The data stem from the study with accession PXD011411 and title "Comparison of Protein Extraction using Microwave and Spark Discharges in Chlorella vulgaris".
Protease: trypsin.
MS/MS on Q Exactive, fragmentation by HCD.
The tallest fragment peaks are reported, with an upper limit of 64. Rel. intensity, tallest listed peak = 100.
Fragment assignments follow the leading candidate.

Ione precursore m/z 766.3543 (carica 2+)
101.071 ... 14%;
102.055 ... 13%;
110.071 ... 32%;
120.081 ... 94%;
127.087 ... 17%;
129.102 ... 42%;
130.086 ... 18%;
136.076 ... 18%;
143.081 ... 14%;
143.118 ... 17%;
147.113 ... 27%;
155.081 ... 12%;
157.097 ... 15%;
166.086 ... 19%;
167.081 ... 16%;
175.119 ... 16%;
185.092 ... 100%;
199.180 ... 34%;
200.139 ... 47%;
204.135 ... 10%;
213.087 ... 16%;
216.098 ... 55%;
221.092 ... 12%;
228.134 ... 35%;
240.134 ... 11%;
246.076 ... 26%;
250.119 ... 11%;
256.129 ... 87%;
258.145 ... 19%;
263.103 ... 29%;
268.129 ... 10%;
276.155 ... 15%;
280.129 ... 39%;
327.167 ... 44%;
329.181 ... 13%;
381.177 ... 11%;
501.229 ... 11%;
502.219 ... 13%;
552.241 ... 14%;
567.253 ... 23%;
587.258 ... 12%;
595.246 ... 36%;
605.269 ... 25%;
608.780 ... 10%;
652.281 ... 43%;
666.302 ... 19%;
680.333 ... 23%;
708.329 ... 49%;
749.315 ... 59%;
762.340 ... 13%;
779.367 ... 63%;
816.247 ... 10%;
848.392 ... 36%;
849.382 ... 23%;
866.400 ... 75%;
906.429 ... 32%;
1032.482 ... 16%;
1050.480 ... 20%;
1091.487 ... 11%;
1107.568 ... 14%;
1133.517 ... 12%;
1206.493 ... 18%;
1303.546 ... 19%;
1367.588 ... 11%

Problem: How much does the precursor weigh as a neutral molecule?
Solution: The expression (m/z − 1.00728) × 2 evaluates to 1530.694 Da.

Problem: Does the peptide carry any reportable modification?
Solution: No modification to report.

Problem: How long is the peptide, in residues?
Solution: It has 14 residues.

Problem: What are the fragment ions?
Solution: 110.071 is immonium H | 120.081 is immonium F | 166.086 is y1 | 200.139 is a2 | 228.134 is b2 | 256.129 is internal ASP | 263.103 is y2-NH3 | 280.129 is y2 | 381.177 is y3 | 501.229 is internal PSTTN | 567.253 is a5 | 595.246 is b5 | 666.302 is y6 | 680.333 is a6 | 708.329 is b6 | 762.340 is b7-NH3 | 779.367 is b7 | 848.392 is b8-H2O | 866.400 is b8 | 1032.482 is b10-H2O | 1050.480 is b10 | 1133.517 is b11-H2O

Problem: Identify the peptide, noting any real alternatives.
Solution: NLDDHLASPSTTNF
Reliability: very strong
Also possible: none in contention

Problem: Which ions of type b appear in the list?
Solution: b2, b5, b6, b7, b8 and b10.

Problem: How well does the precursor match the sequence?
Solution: Expected m/z 766.3548; deviation -0.7 ppm.